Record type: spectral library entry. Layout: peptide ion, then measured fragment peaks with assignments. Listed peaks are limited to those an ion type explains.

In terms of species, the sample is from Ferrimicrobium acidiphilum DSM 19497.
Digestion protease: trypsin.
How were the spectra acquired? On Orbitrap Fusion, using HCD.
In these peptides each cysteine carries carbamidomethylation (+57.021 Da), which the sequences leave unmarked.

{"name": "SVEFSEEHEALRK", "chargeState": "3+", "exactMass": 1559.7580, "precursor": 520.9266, "ions": {"687.837": [999, "y11++"], "159.113": [667, "a2+"], "678.832": [397, "y11-H2O++"], "623.316": [371, "y10++"], "187.108": [211, "b2+"], "549.782": [206, "y9++"], "753.436": [78, "y6+"], "616.378": [59, "y5+"], "1098.550": [56, "y9+"], "882.477": [51, "y7+"], "487.336": [40, "y4+"], "316.151": [39, "b3+"], "249.124": [33, "int(EF-CO)"], "441.744": [29, "y7++"], "506.265": [29, "y8++"], "614.311": [27, "y10-H2O++"], "377.223": [27, "y6++"], "737.373": [22, "y12++"], "1011.521": [21, "y8+"], "303.215": [18, "y2+"], "540.777": [18, "y9-H2O++"], "497.261": [18, "y8-H2O++"], "277.119": [13, "int(EF)"], "416.299": [13, "y3+"], "229.119": [12, "int(VE)"], "432.740": [12, "y7-H2O++"], "259.109": [11, "int(EF-H2O)"]}}
Chance of being right: 99%

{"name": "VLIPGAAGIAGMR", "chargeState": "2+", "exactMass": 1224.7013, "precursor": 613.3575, "ions": {"900.473": [999, "y10+"], "450.741": [717, "y10++"], "213.160": [347, "b2+"], "803.420": [125, "y9+"], "507.283": [120, "y11++"], "185.165": [93, "a2+"], "604.325": [81, "y6+"], "675.361": [61, "y7+"], "1013.555": [54, "y11+"], "326.244": [47, "b3+"], "746.399": [44, "y8+"], "434.219": [35, "y4+"], "297.156": [30, "int(PGAA)"], "226.119": [29, "int(PGA)"], "155.081": [20, "int(PG)"], "467.260": [14, "int(PGAAGI)"], "547.302": [14, "y5+"], "363.182": [13, "y3+"], "883.448": [13, "y10-NH3+"]}}
Chance of being right: 99%